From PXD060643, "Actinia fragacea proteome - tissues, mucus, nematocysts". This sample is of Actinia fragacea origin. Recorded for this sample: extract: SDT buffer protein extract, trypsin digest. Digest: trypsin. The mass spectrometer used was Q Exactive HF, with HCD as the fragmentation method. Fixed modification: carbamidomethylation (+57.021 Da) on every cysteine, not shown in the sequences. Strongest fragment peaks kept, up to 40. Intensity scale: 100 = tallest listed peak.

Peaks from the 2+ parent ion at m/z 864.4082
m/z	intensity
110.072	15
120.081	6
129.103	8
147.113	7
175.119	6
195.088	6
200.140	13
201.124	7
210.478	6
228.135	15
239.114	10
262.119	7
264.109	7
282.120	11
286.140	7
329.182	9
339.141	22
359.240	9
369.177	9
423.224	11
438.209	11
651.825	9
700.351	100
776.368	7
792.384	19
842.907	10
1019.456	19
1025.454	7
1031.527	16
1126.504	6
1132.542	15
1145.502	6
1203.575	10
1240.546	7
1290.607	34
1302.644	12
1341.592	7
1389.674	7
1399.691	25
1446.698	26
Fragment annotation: 175.119 (y1); 359.240 (y3); 776.368 (y7); 1019.456 (y9); 1132.542 (y10); 1203.575 (y11); 1290.607 (y12); 1389.674 (y13); 1446.698 (y14); 792.384 (y15(2+)); 282.120 (b2); 339.141 (b3); 438.209 (b4); 264.109 (b2-H2O); 195.088 (int HG); 200.140 (int IN-CO); 228.135 (int IN); 110.072 (imm(H))
Peptide call: [+43.0058]-THGVSAINEAACDIAR, probability 0.90
PTMs: carbamylation on the N-terminus; Share of listed intensity explained: 46%; Bond coverage: 10 of 15; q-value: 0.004; Protein: Betaine--homocysteine S-methyltransferase 1-like (LOC116294619, A0A6P8HSE7); Protein positions: 87-102